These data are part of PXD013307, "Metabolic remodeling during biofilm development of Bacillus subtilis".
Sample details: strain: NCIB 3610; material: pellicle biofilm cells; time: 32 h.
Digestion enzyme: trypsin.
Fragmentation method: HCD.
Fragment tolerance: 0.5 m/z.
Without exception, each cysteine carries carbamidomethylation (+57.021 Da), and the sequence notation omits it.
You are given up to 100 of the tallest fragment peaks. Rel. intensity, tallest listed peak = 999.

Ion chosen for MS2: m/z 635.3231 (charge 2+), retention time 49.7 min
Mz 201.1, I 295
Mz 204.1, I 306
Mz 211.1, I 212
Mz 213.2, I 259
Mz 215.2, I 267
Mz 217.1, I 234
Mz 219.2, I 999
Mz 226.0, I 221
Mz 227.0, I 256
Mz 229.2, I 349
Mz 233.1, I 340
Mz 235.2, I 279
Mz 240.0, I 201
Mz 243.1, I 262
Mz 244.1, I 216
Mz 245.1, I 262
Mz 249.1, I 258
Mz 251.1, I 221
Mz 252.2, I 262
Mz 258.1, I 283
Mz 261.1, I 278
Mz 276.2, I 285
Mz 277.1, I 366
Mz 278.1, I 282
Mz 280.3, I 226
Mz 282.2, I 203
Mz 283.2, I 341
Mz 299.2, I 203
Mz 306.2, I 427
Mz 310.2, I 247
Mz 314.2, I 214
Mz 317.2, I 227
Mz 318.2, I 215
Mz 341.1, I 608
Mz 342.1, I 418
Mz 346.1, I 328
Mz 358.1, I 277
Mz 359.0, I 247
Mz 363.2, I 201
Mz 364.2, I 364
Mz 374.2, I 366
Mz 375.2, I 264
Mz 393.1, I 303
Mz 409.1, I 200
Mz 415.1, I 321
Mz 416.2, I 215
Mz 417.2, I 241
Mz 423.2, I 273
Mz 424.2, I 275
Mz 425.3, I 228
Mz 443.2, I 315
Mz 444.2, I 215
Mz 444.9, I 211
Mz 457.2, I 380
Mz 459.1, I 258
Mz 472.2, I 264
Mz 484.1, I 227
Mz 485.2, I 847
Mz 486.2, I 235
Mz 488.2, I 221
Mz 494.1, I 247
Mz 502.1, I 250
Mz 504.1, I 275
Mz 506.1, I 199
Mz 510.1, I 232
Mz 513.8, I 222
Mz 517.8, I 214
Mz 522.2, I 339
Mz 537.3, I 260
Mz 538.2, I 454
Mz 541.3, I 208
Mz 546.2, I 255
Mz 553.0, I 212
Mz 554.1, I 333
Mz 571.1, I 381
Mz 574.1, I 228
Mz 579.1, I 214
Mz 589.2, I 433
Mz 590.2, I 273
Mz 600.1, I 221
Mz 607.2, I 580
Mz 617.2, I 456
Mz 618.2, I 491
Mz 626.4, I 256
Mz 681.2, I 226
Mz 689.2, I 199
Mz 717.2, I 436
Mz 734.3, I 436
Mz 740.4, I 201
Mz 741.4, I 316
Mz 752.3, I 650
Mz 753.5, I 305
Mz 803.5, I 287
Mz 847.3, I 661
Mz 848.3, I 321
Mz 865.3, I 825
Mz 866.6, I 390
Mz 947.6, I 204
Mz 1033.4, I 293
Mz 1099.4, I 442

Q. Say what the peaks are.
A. 219.2 is y2 | 306.2 is y3 | 681.2 is y6 | 226.0 is b2 | 502.1 is b4 | 589.2 is b5 | 752.3 is b6 | 865.3 is b7 | 201.1 is y2-H2O | 484.1 is b4-H2O | 485.2 is b4-NH3 | 1033.4 is b9-H2O | 626.4 is parent-H2O++ | 486.2 is b4-NH3 iso1 | 753.5 is b6 iso1

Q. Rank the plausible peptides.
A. QPLYSYIVSAE, 99%

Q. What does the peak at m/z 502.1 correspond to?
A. m/z 502.1 is due to b4, that is, the first 4 residues (QPLY), charge 1+.

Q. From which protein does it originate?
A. Protein YloV (yloV, O34751), residues 543 to 553.